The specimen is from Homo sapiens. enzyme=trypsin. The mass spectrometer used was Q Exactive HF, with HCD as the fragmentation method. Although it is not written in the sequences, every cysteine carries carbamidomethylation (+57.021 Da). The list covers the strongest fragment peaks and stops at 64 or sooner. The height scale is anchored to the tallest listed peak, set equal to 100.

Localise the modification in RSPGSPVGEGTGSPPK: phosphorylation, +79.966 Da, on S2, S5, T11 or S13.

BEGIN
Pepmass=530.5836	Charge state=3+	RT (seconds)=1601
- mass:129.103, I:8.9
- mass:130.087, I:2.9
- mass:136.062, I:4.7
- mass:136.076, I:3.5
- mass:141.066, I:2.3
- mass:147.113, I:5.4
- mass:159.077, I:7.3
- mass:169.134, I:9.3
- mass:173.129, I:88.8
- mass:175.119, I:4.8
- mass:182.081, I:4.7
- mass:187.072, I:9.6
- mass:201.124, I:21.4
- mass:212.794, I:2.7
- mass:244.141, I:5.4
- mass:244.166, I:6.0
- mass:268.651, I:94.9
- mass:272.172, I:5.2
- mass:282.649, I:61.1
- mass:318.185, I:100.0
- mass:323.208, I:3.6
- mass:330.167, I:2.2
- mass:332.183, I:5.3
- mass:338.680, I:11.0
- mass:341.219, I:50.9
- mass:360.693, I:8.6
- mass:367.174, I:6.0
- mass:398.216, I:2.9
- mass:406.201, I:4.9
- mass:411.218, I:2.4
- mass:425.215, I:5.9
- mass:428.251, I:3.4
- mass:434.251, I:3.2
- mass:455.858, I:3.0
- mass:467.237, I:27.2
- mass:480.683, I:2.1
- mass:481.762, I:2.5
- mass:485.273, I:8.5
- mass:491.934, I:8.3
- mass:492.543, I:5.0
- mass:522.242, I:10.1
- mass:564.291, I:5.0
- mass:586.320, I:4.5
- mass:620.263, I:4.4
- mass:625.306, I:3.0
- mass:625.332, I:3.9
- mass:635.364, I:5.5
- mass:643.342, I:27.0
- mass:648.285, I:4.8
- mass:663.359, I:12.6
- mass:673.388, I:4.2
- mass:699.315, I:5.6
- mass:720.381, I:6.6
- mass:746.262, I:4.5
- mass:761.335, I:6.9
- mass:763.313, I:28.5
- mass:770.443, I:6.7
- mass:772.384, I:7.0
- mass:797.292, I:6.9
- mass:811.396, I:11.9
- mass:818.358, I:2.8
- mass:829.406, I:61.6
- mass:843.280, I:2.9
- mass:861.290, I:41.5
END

b2 at 244.141 and b4 at 398.216 will fit S5 but will not fit S2. On the basis of y7 at 643.342, y8 at 772.384 and y9 at 829.406, the site that fits is S5, not T11. With the modification on S5 there is a fit to y5 at 485.273, y7 at 643.342 and y9 at 829.406; with it on S13 there is not. Localized to S5: RSPGS[+79.9663]PVGEGTGSPPK.

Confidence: 99%
Marked peaks:
m/z 129.103: y1-18
m/z 130.087: y1-17
m/z 147.113: y1
m/z 244.141: b2
m/z 244.166: y2
m/z 282.649: b6-98^2
m/z 323.208: y3-18
m/z 332.183: b7-98^2
m/z 341.219: y3
m/z 360.693: b8-98^2
m/z 398.216: b4
m/z 406.201: y9-18^2
m/z 425.215: b9-98^2
m/z 428.251: y4
m/z 467.237: b5-98
m/z 485.273: y5
m/z 564.291: b6-98
m/z 586.320: y6
m/z 625.332: y7-18
m/z 643.342: y7
m/z 663.359: b7-98
m/z 720.381: b8-98
m/z 761.335: b7
m/z 772.384: y8
m/z 811.396: y9-18
m/z 818.358: b8
m/z 829.406: y9